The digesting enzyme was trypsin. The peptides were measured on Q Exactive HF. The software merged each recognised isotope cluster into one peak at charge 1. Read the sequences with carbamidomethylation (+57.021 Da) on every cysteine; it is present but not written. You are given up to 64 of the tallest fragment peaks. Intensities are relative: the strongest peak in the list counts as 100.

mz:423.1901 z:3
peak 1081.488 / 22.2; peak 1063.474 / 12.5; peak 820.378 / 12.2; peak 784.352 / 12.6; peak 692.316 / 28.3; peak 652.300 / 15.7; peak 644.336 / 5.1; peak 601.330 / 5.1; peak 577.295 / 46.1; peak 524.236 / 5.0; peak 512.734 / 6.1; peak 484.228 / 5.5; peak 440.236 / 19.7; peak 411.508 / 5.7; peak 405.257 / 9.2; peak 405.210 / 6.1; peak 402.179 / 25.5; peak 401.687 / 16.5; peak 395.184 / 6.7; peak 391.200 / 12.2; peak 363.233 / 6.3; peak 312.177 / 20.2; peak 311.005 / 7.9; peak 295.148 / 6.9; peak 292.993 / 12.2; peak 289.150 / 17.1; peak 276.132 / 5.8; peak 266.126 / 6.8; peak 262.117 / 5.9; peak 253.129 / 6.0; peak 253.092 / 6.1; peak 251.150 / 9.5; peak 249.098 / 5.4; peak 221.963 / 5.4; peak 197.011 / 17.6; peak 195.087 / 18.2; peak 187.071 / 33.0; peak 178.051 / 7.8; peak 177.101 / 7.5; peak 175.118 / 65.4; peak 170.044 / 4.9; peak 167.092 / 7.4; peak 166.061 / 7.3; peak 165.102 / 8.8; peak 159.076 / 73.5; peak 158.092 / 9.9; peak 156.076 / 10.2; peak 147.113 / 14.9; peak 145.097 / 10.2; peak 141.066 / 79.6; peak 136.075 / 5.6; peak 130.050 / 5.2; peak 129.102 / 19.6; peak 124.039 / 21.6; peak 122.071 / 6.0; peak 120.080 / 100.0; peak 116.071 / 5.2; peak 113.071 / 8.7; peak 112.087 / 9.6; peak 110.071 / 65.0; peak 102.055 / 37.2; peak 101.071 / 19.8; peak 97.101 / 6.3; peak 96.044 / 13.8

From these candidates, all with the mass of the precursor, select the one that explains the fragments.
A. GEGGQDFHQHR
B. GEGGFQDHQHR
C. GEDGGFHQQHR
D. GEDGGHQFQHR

B, that is, GEGGFQDHQHR. How many b and y ions match? 9 for A, 11 for B, 5 for C and 5 for D.

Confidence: confident
Interpreted peaks:
mz,ion
101.071,immonium Q
102.055,immonium E
110.071,immonium H
112.087,immonium R-NH3
120.080,immonium F
158.092,y1-NH3
159.076,a2
175.118,y1
187.071,b2
253.092,internal-DH
262.117,internal-GGF
266.126,internal-HQ
276.132,internal-FQ
289.150,y4 2+
295.148,y2-NH3
312.177,y2
401.687,y6-H2O 2+
402.179,y6-NH3 2+
440.236,y3
484.228,y7 2+
512.734,y8 2+
577.295,y4
692.316,y5
820.378,y6
1063.474,y9-H2O
1081.488,y9